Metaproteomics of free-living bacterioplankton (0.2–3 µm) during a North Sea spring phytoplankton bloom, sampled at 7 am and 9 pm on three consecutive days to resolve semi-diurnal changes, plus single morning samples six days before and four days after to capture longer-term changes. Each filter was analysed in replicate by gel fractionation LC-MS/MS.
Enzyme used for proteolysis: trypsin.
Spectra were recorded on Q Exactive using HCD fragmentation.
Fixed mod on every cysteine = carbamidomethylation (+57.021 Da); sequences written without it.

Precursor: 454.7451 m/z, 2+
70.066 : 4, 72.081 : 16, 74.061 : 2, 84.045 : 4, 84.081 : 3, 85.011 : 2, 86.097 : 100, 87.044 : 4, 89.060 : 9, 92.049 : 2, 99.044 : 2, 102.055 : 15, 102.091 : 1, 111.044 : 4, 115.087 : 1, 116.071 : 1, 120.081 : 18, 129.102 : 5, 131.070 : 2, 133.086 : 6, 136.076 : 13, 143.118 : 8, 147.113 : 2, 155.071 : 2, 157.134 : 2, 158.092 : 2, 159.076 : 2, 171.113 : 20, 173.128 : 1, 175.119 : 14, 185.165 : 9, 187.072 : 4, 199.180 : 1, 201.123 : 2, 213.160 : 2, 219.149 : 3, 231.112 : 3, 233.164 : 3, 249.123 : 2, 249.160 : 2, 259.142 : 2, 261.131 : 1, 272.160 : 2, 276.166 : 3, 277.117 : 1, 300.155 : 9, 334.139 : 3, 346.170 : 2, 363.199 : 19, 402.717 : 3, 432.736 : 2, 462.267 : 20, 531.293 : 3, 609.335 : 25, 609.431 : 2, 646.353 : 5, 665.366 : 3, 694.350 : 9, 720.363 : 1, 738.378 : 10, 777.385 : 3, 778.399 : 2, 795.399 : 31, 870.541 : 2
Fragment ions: 175.119 y1, 276.166 y2, 363.199 y3, 462.267 y4, 609.335 y5, 738.378 y6, 795.399 y7, 171.113 b2, 300.155 b3, 158.092 y1-NH3, 259.142 y2-NH3, 346.170 y3-NH3, 720.363 y6-H2O, 777.385 y7-H2O, 143.118 a2, 272.160 a3, 159.076 internal GE-CO, 187.072 internal GE, 249.123 internal EF-CO, 277.117 internal EF, 334.139 internal GEF, 72.081 imm. V, 74.061 imm. T, 84.045 imm. E-H2O, 86.097 imm. L/I, 102.055 imm. E, 120.081 imm. F
Best match: LGEFVSTR
Assignment confidence: 99%
Modified residues: none
Matched intensity: 73%
Bond coverage: 7 of 7
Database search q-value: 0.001
Measured neutral mass: 907.476 Da
Order taken from the database: none